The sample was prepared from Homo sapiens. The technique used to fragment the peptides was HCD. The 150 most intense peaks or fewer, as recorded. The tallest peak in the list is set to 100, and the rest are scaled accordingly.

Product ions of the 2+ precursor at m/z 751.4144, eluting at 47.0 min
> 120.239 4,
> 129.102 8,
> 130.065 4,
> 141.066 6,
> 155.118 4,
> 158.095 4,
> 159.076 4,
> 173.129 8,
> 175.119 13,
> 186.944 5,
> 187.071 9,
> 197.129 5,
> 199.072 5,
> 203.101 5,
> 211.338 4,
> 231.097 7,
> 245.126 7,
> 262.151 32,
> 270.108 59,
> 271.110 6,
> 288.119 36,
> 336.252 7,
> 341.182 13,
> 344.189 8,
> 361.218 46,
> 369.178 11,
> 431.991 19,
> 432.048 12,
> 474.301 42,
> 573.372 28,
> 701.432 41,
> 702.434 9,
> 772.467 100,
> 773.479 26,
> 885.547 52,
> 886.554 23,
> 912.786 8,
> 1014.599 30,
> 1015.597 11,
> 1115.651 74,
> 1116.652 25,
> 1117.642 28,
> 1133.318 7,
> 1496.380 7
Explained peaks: [(175.12, "y(1) +R"), (262.15, "y(2) +S"), (361.22, "y(3) +V"), (474.30, "y(4) +I"), (573.37, "y(5) +V"), (701.43, "y(6) +Q"), (772.47, "y(7) +A"), (885.55, "y(8) +L"), (1014.60, "y(9) +E"), (1115.65, "y(10) +T"), (187.07, "b(2) +AD"), (288.12, "b(3) +T"), (158.10, "y(1)-NH3"), (245.13, "y(2)-NH3"), (344.19, "y(3)-NH3"), (270.11, "b(3)-H2O"), (369.18, "b(4)-H2O"), (159.08, "a(2)"), (203.10, "int TE-CO"), (231.10, "int TE"), (271.11, "b(3)-H2O 13C"), (702.43, "y(6) 13C"), (886.55, "y(8) 13C"), (1015.60, "y(9) 13C"), (1116.65, "y(10) 13C")]
Matches:
  ADTVTELAQVIVSR 0.99
Monoisotopic mass: 1500.8148 Da; Error: -0.3 ppm; Share of listed intensity explained: 79%; Bond coverage: 12 of 13; From protein: Cytokine-like nuclear factor N-PAC (GLYR1, Q49A26)